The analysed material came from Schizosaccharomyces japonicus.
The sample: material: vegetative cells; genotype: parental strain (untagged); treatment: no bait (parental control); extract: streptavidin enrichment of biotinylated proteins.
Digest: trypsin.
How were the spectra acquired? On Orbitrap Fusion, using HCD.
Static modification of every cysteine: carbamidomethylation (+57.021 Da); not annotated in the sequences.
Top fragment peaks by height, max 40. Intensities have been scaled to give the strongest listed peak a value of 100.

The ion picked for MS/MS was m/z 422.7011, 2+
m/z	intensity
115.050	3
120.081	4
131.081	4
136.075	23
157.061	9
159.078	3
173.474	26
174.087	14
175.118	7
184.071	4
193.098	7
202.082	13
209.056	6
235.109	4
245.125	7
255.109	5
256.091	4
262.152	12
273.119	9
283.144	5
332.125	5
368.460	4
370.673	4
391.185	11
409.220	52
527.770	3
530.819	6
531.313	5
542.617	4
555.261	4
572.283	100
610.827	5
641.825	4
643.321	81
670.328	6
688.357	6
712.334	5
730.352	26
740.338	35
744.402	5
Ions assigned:
* 175.118 = y1 +R
* 262.152 = y2 +S
* 409.220 = y3 +F
* 572.283 = y4 +Y
* 643.321 = y5 +A
* 730.352 = y6 +S
* 202.082 = b2 +NS
* 273.119 = b3 +A
* 555.261 = y4-NH3
* 184.071 = b2-H2O
* 255.109 = b3-H2O
* 256.091 = b3-NH3
* 174.087 = a2
* 245.125 = a3
* 131.081 = int(SA-CO)
* 159.078 = int(SA)
* 235.109 = int(AY)
* 120.081 = imm. F
* 136.075 = imm. Y
Rank 1: NSAYFSR (prob. 99%)
Calculated mass: 843.3875 Da | Explained intensity: 70% | Cleavages seen: 6 of 6 | Observed mass: 843.388 Da